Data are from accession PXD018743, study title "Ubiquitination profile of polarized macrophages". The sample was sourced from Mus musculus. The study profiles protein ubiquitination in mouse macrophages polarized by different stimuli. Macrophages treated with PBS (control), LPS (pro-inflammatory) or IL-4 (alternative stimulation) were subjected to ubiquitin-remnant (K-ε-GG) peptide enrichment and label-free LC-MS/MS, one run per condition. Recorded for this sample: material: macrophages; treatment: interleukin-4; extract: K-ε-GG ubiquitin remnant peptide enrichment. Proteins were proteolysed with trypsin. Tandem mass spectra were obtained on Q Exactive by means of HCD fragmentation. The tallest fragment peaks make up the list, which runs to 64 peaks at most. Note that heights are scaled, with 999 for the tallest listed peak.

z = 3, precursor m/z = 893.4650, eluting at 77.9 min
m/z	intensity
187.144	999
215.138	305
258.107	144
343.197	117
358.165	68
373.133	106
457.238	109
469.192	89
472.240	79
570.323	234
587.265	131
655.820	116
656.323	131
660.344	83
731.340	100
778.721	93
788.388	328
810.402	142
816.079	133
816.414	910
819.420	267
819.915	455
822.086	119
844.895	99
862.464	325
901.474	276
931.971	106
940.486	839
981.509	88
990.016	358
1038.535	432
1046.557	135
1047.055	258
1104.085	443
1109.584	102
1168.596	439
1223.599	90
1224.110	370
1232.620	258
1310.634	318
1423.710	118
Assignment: TLQEDLVK(gg)DVLSNAHIQNELER
Certainty: firm, 99%
Elemental formula: C113H188N34O41
Mass error: +2.3 ppm
Explained intensity: 82%
Organism: Mus musculus
Order not shown by the fragments: T1-L2, D9-V10, Q17-R22
Fragment annotation:
187.144	999	a2
215.138	305	b2
258.107	144	internal QE
343.197	117	b3
358.165	68	?
373.133	106	internal QED
457.238	109	internal VK(gg)D
469.192	89	?
472.240	79	b4
570.323	234	internal DLVK(gg)
587.265	131	b5
655.820	116	y11++
656.323	131	y11++ isotope
660.344	83	?
731.340	100	?
778.721	93	?
788.388	328	y6
810.402	142	y14-H2O++
816.079	133	?
816.414	910	?
819.420	267	y14++
819.915	455	y14++ isotope
822.086	119	y20+++
844.895	99	?
862.464	325	?
901.474	276	y7
931.971	106	y15-NH3++
940.486	839	y15++
981.509	88	y16-NH3++
990.016	358	y16++
1038.535	432	y8
1046.557	135	y17++
1047.055	258	y17++ isotope
1104.085	443	y18++
1109.584	102	y9
1168.596	439	y19++
1223.599	90	y10
1224.110	370	y20-NH3++
1232.620	258	y20++
1310.634	318	y11
1423.710	118	y12